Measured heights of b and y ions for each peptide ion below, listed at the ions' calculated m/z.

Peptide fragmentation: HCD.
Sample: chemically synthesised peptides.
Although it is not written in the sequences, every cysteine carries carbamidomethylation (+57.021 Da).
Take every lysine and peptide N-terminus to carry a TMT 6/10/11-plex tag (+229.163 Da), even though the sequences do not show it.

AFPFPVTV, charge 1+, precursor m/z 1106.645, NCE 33
219.134;11 "y2"
301.207;55 "b1"
415.255;34 "y4"
448.276;100 "b2"
545.328;12 "b3"
562.324;4 "y5"
659.376;8 "y6"
692.397;38 "b4"
789.450;2 "b5"
806.445;2 "y7"
888.518;4 "b6"

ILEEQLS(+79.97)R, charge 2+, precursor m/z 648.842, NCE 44
175.119;51 "y1"
343.254;100 "b1"
456.338;54 "b2"
585.381;72 "b3"
714.424;45 "b4"
842.482;17 "b5"

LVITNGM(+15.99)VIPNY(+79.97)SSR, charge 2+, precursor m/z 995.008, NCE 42
175.119;25 "y1"
262.151;9 "y2"
343.254;100 "b1"
349.183;8 "y3"
442.323;86 "b2"
555.407;35 "b3"
592.213;5 "y4"
656.454;13 "b4"
770.497;8 "b5"
803.308;44 "y6"
827.519;17 "b6"
916.392;13 "y7"
1015.461;6 "y8"

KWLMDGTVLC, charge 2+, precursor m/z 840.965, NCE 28
179.048;15 "y1"
292.133;16 "y2"
391.201;2 "y3"
549.270;2 "y5"
566.833;53 "b5^2"
587.428;4 "b1"
595.344;3 "b6^2"
645.868;39 "b7^2"
695.402;100 "b8^2"
751.944;100 "b9^2"
773.507;2 "b2"
886.591;3 "b3"
1017.632;3 "b4"
1132.659;5 "b5"
1189.680;1 "b6"
1290.728;5 "b7"
1389.797;7 "b8"
1502.880;3 "b9"

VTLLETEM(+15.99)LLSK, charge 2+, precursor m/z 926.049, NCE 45
329.239;77 "b1"
376.276;39 "y1"
430.286;100 "b2"
463.308;45 "y2"
543.370;76 "b3"
576.392;22 "y3"
656.454;46 "b4"
689.476;12 "y4"
785.497;39 "b5"
886.545;16 "b6"
1015.587;16 "b7"

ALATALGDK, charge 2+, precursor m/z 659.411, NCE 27
301.207;29 "b1"
376.276;100 "y1"
414.291;35 "b2"
485.328;31 "b3"
491.303;7 "y2"
548.324;36 "y3"
586.376;24 "b4"
657.413;26 "b5"
661.408;28 "y4"
732.445;20 "y5"
770.497;25 "b6"
827.519;7 "b7"
833.493;25 "y6"
904.530;20 "y7"
942.546;50 "b8"
1017.614;17 "y8"